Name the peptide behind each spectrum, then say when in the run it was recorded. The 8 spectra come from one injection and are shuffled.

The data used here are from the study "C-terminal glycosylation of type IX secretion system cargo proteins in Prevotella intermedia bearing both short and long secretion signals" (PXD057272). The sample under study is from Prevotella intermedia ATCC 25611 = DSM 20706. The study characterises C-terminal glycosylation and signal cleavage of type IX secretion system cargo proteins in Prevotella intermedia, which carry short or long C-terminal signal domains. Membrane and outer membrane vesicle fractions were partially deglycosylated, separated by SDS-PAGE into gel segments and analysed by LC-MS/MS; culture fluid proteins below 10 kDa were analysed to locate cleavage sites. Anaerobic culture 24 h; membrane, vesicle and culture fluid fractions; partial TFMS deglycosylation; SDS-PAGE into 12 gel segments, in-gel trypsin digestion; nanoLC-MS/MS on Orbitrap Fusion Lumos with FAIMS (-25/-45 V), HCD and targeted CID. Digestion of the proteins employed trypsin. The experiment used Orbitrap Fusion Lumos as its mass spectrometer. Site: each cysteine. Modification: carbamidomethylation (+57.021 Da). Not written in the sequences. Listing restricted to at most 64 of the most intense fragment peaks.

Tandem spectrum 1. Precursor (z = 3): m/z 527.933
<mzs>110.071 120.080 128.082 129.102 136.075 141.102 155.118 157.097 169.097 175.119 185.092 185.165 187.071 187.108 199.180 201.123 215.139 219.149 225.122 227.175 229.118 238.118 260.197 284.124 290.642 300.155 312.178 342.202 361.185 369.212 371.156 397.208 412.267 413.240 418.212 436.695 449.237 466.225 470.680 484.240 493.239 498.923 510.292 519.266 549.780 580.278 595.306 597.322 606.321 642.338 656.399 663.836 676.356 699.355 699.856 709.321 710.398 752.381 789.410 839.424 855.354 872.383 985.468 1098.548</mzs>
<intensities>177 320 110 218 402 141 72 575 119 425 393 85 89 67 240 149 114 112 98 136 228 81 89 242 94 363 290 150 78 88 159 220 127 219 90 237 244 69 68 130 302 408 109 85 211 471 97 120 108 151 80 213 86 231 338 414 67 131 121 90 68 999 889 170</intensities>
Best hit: SPADLIIYEMHHR 99%
Assignments: 175.119 = y1, 312.178 = y2, 449.237 = y3, 225.122 = y3++, 580.278 = y4, 290.642 = y4++, 709.321 = y5, 872.383 = y6, 436.695 = y6++, 985.468 = y7, 493.239 = y7++, 1098.548 = y8, 549.780 = y8++, 606.321 = y9++, 663.836 = y10++, 699.355 = y11++, 498.923 = y12+++, 185.092 = b2, 371.156 = b4, 484.240 = b5, 597.322 = b6, 855.354 = y6-NH3, 238.118 = b3-H2O, 466.225 = b5-H2O, 157.097 = a2, 141.102 = int PA-CO, 169.097 = int PA, 187.071 = int AD, 199.180 = int LI-CO, 201.123 = int DL-CO, 227.175 = int LI, 229.118 = int DL, 284.124 = int PAD, 300.155 = int ADL, 342.202 = int DLI, 397.208 = int PADL, 413.240 = int ADLI, 510.292 = int PADLI, 110.071 = imm. H, 136.075 = imm. Y, 699.856 = y11++ M+1
Eluted at 38.6 min

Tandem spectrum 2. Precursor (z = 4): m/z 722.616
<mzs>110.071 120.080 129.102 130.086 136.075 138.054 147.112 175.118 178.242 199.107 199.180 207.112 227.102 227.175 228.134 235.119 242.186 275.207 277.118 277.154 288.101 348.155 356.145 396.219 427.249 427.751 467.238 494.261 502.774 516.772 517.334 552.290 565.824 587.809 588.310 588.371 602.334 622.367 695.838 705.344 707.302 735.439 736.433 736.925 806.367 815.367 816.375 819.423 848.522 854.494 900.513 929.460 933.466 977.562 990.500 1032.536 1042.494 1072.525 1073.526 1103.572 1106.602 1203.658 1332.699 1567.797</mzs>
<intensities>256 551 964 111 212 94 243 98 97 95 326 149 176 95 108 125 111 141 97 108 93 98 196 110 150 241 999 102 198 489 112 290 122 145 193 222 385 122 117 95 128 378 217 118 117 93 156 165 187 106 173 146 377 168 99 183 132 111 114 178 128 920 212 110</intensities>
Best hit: LIHHNGFNVAAM(+15.99)SFEPEEIFAEIKK 99%
Assignments: 147.112 = y1, 275.207 = y2, 517.334 = y4, 588.371 = y5, 735.439 = y6, 848.522 = y7, 977.562 = y8, 1106.602 = y9, 1203.658 = y10, 602.334 = y10++, 1332.699 = y11, 227.175 = b2, 819.423 = b7, 933.466 = b8, 467.238 = b8++, 1032.536 = b9, 516.772 = b9++, 1103.572 = b10, 552.290 = b10++, 587.809 = b11++, 129.102 = y1-H2O, 130.086 = y1-NH3, 695.838 = b13-H2O++, 199.180 = a2, 199.107 = int EP-CO, 227.102 = int EP, 242.186 = int IK, 277.118 = int FE, 348.155 = int FAE, 356.145 = int EPE, 110.071 = imm. H, 120.080 = imm. F, 588.310 = b11++ M+1
Eluted at 43.1 min

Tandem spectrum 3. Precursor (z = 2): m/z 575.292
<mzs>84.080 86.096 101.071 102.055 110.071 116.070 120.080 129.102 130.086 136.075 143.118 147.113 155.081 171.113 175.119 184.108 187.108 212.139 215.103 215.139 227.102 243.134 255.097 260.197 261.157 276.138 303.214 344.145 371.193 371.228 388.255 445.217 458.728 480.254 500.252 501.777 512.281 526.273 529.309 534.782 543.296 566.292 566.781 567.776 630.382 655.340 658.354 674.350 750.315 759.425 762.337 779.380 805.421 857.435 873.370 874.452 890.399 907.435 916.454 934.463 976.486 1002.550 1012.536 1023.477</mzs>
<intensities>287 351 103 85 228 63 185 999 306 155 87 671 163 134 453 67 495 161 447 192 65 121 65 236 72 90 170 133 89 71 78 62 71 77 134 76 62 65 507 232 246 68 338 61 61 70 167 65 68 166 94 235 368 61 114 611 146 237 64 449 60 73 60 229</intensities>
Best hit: M(+15.99)KDELEQIK 99%
Assignments: 147.113 = y1, 260.197 = y2, 388.255 = y3, 630.382 = y5, 759.425 = y6, 874.452 = y7, 1002.550 = y8, 501.777 = y8++, 276.138 = b2, 762.337 = b6, 890.399 = b7, 129.102 = y1-H2O, 130.086 = y1-NH3, 371.228 = y3-NH3, 212.139 = b2-CH4SO, 873.370 = b7-NH3, 543.296 = parent-CH4SO++, 566.292 = parent-H2O++, 566.781 = parent-NH3++, 84.080 = imm. K-NH3, 86.096 = imm. L/I, 101.071 = imm. Q, 102.055 = imm. E
Likely interfering peptide: LEQGNQTGFR (2+, m/z 575.28): 175.119 = y1, 243.134 = b2, 371.193 = b3, 480.254 = y4, 779.380 = y7, 907.435 = y8
Eluted at 23.0 min

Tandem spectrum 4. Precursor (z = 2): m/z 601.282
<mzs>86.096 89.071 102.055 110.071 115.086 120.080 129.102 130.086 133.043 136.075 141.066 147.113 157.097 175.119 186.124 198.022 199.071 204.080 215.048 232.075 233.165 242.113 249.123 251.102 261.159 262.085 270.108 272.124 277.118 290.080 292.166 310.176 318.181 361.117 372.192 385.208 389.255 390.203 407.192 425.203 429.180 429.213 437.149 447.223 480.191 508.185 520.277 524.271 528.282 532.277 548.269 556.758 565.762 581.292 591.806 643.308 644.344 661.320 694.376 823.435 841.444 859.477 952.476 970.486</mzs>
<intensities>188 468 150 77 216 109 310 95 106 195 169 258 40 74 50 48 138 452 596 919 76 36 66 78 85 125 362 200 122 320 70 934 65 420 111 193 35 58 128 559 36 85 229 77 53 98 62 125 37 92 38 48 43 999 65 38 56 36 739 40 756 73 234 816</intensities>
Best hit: ACEFLGVDYK 99%
Assignments: 147.113 = y1, 310.176 = y2, 425.203 = y3, 524.271 = y4, 581.292 = y5, 694.376 = y6, 841.444 = y7, 970.486 = y8, 565.762 = y9++, 232.075 = b2, 361.117 = b3, 508.185 = b4, 129.102 = y1-H2O, 130.086 = y1-NH3, 292.166 = y2-H2O, 407.192 = y3-H2O, 823.435 = y7-H2O, 952.476 = y8-H2O, 556.758 = y9-H2O++, 204.080 = a2, 480.191 = a4, 157.097 = int GV, 233.165 = int FL-CO, 249.123 = int EF-CO, 261.159 = int FL, 262.085 = int CE-CO, 272.124 = int GVD, 277.118 = int EF, 290.080 = int CE, 318.181 = int FLG, 372.192 = int EFL-H2O, 385.208 = int LGVD, 390.203 = int EFL, 437.149 = int CEF, 447.223 = int EFLG, 86.096 = imm. L/I, 102.055 = imm. E, 120.080 = imm. F, 133.043 = imm. C(cam), 136.075 = imm. Y
Eluted at 37.3 min

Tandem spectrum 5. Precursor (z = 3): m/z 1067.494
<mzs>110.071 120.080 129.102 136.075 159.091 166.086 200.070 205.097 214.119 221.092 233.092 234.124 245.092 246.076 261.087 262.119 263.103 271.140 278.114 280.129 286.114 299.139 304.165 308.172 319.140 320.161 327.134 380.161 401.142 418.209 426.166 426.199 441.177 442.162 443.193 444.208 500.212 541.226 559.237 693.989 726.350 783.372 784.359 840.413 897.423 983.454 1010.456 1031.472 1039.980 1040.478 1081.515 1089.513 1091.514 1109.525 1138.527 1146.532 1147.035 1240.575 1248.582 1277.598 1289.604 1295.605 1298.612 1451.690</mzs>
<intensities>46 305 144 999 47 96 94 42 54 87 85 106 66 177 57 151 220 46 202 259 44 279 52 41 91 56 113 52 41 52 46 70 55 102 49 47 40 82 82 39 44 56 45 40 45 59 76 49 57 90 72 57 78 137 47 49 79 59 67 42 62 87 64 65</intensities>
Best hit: EDKADKDAHVWGVNLDGNNVNFGVYYNF 99%
Assignments: 166.086 = y1, 280.129 = y2, 443.193 = y3, 444.208 = b4, 559.237 = b5, 1010.456 = b9, 1109.525 = b10, 1295.605 = b11, 1451.690 = b13, 726.350 = b13++, 783.372 = b14++, 897.423 = b16++, 1039.980 = b19++, 1089.513 = b20++, 1146.532 = b21++, 1248.582 = b23++, 262.119 = y2-H2O, 263.103 = y2-NH3, 426.166 = y3-NH3, 426.199 = b4-H2O, 541.226 = b5-H2O, 1091.514 = b10-H2O, 1277.598 = b11-H2O, 1031.472 = b19-NH3++, 1289.604 = b24-NH3++, 205.097 = int FG, 214.119 = int VN, 271.140 = int GVN, 278.114 = int YN, 286.114 = int GNN, 299.139 = int YY-CO, 304.165 = int FGV, 308.172 = int AHV, 319.140 = int NFG, 320.161 = int GVY, 327.134 = int YY, 401.142 = int DGNN, 418.209 = int VNFG, 441.177 = int YYN, 110.071 = imm. H, 120.080 = imm. F, 136.075 = imm. Y, 159.091 = imm. W, 1040.478 = b19++ M+1, 1147.035 = b21++ M+1
Eluted at 51.4 min

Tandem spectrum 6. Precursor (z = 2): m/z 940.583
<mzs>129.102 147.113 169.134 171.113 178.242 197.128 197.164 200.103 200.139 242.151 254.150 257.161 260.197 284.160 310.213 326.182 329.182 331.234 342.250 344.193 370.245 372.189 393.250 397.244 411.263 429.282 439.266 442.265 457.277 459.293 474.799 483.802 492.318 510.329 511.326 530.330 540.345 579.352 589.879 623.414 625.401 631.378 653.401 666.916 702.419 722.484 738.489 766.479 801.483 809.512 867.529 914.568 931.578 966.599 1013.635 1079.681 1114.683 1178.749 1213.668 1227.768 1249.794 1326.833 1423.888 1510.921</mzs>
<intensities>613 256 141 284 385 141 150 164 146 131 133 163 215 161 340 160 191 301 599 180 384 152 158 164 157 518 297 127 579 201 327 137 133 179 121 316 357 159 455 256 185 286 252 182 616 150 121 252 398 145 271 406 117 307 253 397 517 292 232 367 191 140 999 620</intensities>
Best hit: KAGISPVLTVLVATAQALK 99%
Assignments: 147.113 = y1, 260.197 = y2, 331.234 = y3, 459.293 = y4, 530.330 = y5, 631.378 = y6, 702.419 = y7, 801.483 = y8, 914.568 = y9, 1013.635 = y10, 1114.683 = y11, 1227.768 = y12, 1326.833 = y13, 1423.888 = y14, 1510.921 = y15, 200.139 = b2, 257.161 = b3, 370.245 = b4, 457.277 = b5, 653.401 = b7, 766.479 = b8, 867.529 = b9, 966.599 = b10, 483.802 = b10++, 1079.681 = b11, 540.345 = b11++, 1178.749 = b12, 589.879 = b12++, 1249.794 = b13, 625.401 = b13++, 129.102 = y1-H2O, 442.265 = y4-NH3, 439.266 = b5-H2O, 474.799 = b10-H2O++, 666.916 = b14-H2O++, 342.250 = a4, 429.282 = a5, 738.489 = a8, 931.578 = parent-H2O++, 169.134 = int PV-CO, 171.113 = int GI, 197.128 = int PV, 200.103 = int AQ, 242.151 = int AGI, 284.160 = int SPV, 310.213 = int PVL, 329.182 = int AGIS, 372.189 = int ATAQ, 397.244 = int ISPV, 411.263 = int PVLT, 510.329 = int PVLTV, 623.414 = int PVLTVL
Eluted at 55.0 min

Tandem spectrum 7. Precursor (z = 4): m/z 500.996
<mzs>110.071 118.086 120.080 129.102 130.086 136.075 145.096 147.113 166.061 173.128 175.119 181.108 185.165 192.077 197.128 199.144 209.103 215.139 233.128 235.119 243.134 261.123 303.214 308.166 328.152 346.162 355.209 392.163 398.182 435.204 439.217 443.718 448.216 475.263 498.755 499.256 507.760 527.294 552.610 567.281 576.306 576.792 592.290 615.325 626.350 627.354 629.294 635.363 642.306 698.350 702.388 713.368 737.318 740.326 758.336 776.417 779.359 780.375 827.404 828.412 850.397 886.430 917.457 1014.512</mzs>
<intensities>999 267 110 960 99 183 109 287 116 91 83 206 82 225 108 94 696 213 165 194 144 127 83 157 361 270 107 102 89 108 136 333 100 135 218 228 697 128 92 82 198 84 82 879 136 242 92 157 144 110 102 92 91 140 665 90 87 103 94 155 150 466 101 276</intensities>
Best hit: AHHPYMIHPGFHTGDRK 99%
Assignments: 147.113 = y1, 303.214 = y2, 475.263 = y4, 576.306 = y5, 713.368 = y6, 917.457 = y8, 1014.512 = y9, 507.760 = y9++, 698.350 = y12++, 828.412 = y14++, 552.610 = y14+++, 209.103 = b2, 346.162 = b3, 737.318 = b6, 850.397 = b7, 129.102 = y1-H2O, 130.086 = y1-NH3, 498.755 = y9-H2O++, 567.281 = y10-H2O++, 328.152 = b3-H2O, 181.108 = a2, 233.128 = int PY-CO, 235.119 = int HP, 261.123 = int PY, 392.163 = int PYM, 398.182 = int HPY, 642.306 = int PYMIH, 110.071 = imm. H, 120.080 = imm. F, 136.075 = imm. Y, 499.256 = y9-H2O++ M+1
Eluted at 22.6 min

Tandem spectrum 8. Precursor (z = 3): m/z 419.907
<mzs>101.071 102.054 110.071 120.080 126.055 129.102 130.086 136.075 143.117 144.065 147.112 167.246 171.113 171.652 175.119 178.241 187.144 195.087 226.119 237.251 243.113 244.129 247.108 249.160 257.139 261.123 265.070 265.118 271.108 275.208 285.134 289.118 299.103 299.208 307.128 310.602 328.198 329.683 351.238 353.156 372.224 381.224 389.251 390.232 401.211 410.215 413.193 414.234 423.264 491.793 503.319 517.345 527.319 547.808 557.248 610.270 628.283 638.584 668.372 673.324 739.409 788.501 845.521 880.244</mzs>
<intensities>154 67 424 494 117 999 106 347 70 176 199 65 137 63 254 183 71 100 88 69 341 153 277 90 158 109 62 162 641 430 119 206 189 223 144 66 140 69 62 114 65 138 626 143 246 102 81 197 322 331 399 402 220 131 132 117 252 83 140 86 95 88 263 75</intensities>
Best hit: GAFHGSAIKTIR 99%
Assignments: 175.119 = y1, 389.251 = y3, 517.345 = y4, 351.238 = y6++, 788.501 = y7, 845.521 = y8, 423.264 = y8++, 491.793 = y9++, 328.198 = y9+++, 413.193 = b4, 557.248 = b6, 628.283 = b7, 372.224 = y3-NH3, 610.270 = b7-H2O, 101.071 = a2, 414.234 = parent-NH3+++, 353.156 = int HGSA, 110.071 = imm. H, 120.080 = imm. F
Eluted at 23.2 min